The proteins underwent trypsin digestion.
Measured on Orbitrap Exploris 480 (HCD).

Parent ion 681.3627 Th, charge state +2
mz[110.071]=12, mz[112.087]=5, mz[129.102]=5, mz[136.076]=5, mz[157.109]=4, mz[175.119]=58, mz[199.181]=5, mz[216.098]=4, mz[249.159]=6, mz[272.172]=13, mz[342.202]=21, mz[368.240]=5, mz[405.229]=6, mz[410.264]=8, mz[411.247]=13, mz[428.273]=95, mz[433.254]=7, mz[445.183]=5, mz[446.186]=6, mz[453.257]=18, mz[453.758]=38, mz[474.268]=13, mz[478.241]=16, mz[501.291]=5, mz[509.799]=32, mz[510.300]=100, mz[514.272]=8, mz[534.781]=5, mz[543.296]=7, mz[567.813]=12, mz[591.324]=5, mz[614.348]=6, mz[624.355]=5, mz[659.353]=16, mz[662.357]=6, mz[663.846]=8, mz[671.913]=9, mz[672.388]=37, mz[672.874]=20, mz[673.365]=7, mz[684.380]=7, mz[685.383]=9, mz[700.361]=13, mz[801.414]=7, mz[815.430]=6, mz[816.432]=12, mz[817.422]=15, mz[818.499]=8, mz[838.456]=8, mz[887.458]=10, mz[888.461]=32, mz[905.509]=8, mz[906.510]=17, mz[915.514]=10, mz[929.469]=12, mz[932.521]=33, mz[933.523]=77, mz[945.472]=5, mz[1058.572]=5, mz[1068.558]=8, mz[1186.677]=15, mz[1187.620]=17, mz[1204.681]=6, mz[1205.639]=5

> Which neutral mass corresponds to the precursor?
1360.711 Da, calculated as (m/z − 1.00728) × 2.

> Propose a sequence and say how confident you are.
LYRQTPEGIER
Conf.: 0.99

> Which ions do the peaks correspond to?
112.087: imm(R-17) | 136.076: imm(Y) | 157.109: y(1)-18 | 175.119: y(1) | 249.159: a(2) | 433.254: b(3) | 474.268: y(4) | 534.781: y(9)-17^2 | 543.296: y(9)^2 | 662.357: b(5) | 700.361: y(6) | 801.414: y(7) | 888.461: b(7) | 929.469: y(8) | 945.472: b(8) | 1058.572: b(9) | 1068.558: y(9)-17 | 1187.620: b(10)
Another precursor seems to contribute: ILDLPHKDPRR, charge 2, m/z 680.40; its peaks: 342.202: b(3) | 428.273: y(3) | 905.509: y(7) | 932.521: b(8)